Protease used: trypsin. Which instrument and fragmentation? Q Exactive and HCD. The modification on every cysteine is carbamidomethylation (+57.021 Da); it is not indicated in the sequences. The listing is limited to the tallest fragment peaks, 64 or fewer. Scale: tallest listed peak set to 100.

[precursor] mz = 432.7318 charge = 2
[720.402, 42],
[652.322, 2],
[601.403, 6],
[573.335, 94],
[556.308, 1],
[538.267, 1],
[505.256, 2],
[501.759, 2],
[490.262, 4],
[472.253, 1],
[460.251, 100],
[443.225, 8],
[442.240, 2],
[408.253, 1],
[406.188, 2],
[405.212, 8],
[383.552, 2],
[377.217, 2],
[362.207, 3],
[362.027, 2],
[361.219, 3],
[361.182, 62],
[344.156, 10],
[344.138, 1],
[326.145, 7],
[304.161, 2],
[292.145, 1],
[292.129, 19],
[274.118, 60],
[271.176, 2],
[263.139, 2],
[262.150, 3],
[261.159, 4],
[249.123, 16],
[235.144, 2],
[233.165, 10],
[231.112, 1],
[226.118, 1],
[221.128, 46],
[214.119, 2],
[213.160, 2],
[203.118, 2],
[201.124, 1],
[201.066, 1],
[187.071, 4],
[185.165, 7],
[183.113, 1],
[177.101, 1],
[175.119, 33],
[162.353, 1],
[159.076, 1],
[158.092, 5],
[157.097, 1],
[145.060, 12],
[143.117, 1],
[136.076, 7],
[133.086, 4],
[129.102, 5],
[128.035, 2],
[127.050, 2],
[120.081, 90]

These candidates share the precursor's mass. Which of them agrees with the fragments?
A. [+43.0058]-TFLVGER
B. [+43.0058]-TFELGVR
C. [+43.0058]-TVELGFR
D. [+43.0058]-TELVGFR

A. Matching b and y ions: 9 for A, 5 for B, 3 for C and 3 for D.

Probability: 90%
Matched peaks: {"120.081": "Imm-F", "129.102": "int. VG-28", "145.060": "b1", "157.097": "int. VG", "158.092": "y1-17", "159.076": "int. GE-28", "175.119": "y1", "185.165": "int. LV-28", "187.071": "int. GE", "213.160": "int. LV", "233.165": "int. FL-28", "261.159": "int. FL", "274.118": "b2-18", "292.129": "b2", "304.161": "y2", "344.156": "y3-17", "361.182": "y3", "377.217": "a3", "405.212": "b3", "442.240": "y4-18", "443.225": "y4-17", "460.251": "y4", "556.308": "y5-17", "573.335": "y5", "720.402": "y6"}